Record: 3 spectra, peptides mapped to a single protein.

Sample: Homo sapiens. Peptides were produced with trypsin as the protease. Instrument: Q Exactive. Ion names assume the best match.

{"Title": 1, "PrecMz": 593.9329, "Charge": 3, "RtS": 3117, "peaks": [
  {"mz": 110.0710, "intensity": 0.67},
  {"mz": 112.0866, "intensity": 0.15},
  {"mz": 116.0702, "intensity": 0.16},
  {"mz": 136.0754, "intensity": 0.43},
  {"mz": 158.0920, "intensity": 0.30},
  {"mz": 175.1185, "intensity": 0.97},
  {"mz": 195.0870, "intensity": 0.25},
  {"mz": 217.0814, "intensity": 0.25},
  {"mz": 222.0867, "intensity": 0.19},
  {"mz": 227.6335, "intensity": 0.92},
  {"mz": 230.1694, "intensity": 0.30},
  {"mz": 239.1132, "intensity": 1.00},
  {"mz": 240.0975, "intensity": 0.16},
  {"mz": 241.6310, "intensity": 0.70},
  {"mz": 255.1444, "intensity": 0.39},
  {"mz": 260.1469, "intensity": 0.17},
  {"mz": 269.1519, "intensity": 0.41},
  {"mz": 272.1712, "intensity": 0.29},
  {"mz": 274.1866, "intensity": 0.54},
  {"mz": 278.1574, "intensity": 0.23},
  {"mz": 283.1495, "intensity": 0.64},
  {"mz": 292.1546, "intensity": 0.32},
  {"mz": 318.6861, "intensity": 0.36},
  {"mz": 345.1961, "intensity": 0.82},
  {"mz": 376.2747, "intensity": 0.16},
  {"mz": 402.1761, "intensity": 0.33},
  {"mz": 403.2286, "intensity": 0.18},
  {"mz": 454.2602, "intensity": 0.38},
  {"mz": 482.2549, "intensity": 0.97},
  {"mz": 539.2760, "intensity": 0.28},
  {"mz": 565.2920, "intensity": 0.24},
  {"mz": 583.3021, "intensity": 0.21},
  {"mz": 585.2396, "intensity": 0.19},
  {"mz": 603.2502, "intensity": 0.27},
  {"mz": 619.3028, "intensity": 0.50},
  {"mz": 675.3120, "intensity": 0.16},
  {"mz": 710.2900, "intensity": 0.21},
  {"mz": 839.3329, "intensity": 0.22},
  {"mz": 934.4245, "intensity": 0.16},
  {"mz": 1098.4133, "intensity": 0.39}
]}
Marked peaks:
* 175.1185 = y1
* 272.1712 = y2
* 710.2900 = y5
* 839.3329 = y6
* 1098.4133 = y9
* 345.1961 = b1
* 482.2549 = b2
* 241.6310 = b2++
* 583.3021 = b3
* 292.1546 = b3++
* 158.0920 = y1-NH3
* 255.1444 = y2-NH3
* 565.2920 = b3-H2O
* 283.1495 = b3-H2O++
* 454.2602 = a2
* 239.1132 = int. HT
* 110.0710 = immonium H
* 112.0866 = immonium R-NH3
* 136.0754 = immonium Y
* 230.1694 = intact tag
Shortlist: {"(tmt)-DHTVSGDEDYC(cam)PR": 0.99}

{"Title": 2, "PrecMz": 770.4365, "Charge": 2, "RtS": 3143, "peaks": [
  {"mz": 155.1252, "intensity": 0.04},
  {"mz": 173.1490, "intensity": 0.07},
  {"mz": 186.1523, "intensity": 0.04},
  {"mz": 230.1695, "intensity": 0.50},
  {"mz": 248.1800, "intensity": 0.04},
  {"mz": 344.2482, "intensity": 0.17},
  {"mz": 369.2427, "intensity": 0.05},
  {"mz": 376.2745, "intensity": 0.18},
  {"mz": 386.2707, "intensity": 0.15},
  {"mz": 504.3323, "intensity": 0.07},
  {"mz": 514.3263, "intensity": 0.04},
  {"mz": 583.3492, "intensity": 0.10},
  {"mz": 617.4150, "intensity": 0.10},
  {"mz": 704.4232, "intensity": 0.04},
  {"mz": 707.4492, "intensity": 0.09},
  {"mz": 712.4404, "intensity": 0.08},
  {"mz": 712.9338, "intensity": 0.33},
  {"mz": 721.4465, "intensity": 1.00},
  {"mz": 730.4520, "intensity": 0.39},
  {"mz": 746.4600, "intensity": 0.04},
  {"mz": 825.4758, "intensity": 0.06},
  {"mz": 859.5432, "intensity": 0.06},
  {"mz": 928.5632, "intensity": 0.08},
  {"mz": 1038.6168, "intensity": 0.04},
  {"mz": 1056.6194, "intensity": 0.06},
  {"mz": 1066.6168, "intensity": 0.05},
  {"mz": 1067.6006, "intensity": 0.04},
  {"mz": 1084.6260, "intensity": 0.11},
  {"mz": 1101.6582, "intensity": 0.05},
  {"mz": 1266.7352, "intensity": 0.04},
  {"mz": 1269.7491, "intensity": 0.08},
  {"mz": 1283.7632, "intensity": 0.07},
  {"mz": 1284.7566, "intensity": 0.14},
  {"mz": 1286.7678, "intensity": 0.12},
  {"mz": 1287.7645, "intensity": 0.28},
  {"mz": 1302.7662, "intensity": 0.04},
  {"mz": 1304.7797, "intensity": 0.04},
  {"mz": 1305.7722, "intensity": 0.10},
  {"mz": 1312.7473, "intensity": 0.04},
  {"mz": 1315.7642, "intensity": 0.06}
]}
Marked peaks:
* 376.2745 = y1
* 504.3323 = y2
* 617.4150 = y3
* 746.4600 = y4
* 859.5432 = y5
* 386.2707 = b1
* 514.3263 = b2
* 928.5632 = y6-H3PO4
* 1056.6194 = y7-H3PO4
* 583.3492 = b3-H3PO4
* 825.4758 = b5-H3PO4
* 1066.6168 = b7-H3PO4
* 721.4465 = p-H3PO4++
* 230.1695 = intact tag
Shortlist: {"(tmt)-RQS(ph)LELQK(tmt)": 0.99}

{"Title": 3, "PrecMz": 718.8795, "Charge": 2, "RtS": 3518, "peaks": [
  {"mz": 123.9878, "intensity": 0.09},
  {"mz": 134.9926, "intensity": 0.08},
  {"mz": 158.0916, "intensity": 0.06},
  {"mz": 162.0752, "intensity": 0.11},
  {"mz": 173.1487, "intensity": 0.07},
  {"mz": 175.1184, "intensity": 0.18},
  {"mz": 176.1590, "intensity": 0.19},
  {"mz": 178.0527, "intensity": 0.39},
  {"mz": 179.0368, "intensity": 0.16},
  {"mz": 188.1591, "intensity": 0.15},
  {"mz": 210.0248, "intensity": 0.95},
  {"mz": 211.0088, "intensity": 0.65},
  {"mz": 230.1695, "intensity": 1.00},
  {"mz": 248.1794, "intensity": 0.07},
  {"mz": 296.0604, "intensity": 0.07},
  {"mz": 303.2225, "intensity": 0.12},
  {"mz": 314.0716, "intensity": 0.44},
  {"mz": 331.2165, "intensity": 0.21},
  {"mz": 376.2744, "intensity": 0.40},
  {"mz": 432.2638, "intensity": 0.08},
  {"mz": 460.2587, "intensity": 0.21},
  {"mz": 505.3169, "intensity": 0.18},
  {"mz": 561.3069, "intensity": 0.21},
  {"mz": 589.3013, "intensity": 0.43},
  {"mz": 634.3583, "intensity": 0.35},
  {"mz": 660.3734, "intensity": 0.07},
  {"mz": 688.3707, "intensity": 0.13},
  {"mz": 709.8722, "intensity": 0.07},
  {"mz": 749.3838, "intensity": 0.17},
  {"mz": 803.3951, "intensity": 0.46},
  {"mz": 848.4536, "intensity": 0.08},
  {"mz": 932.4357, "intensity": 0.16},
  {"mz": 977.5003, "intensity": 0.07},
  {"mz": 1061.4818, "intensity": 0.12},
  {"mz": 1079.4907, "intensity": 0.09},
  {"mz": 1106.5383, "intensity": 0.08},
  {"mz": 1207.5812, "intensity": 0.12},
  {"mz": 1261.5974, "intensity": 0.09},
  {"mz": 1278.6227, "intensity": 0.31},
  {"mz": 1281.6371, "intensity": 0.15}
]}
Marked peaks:
* 376.2744 = y1
* 505.3169 = y2
* 634.3583 = y3
* 749.3838 = y4
* 848.4536 = y5
* 977.5003 = y6
* 1106.5383 = y7
* 331.2165 = b1
* 460.2587 = b2
* 589.3013 = b3
* 688.3707 = b4
* 803.3951 = b5
* 932.4357 = b6
* 1061.4818 = b7
* 303.2225 = a1
* 432.2638 = a2
* 561.3069 = a3
* 660.3734 = a4
* 709.8722 = p-H2O++
* 230.1695 = intact tag
Shortlist: {"(tmt)-TEEVDEEK(tmt)": 0.99}

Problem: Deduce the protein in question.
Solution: Tyrosine-protein kinase BAZ1B (BAZ1B, Q9UIG0).

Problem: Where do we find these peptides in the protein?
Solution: DHTVSGDEDYCPR (943-955), TEEVDEEK (1130-1137), RQSLELQK (1340-1347).

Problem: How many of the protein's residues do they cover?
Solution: The sequence coverage is 29 of 1483 residues, equal to 2%.